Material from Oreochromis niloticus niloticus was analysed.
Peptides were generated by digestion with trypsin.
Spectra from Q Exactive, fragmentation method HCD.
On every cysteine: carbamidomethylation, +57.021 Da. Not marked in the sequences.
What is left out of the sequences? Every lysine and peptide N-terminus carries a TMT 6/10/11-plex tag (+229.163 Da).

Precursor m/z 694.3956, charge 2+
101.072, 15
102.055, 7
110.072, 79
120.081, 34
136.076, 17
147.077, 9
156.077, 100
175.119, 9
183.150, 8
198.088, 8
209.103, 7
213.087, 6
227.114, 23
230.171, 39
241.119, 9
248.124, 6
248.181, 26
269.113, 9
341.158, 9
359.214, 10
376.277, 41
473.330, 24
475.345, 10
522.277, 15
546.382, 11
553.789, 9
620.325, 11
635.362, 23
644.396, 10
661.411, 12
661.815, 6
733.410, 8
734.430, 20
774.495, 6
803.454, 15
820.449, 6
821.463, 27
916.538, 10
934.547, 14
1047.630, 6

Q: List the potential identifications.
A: EYLVSLINAH, very high

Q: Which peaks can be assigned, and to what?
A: 102.06 [E immonium], 110.07 [H immonium], 136.08 [Y immonium], 156.08 [y1], 209.10 [y2-H2O], 227.11 [y2], 230.17 [whole tag], 341.16 [y3], 359.21 [b1], 522.28 [b2], 635.36 [b3], 734.43 [b4], 803.45 [b5-H2O], 821.46 [b5], 916.54 [b6-H2O], 934.55 [b6], 1047.63 [b7]

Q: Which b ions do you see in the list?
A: b1, b2, b3, b4, b5, b6 and b7.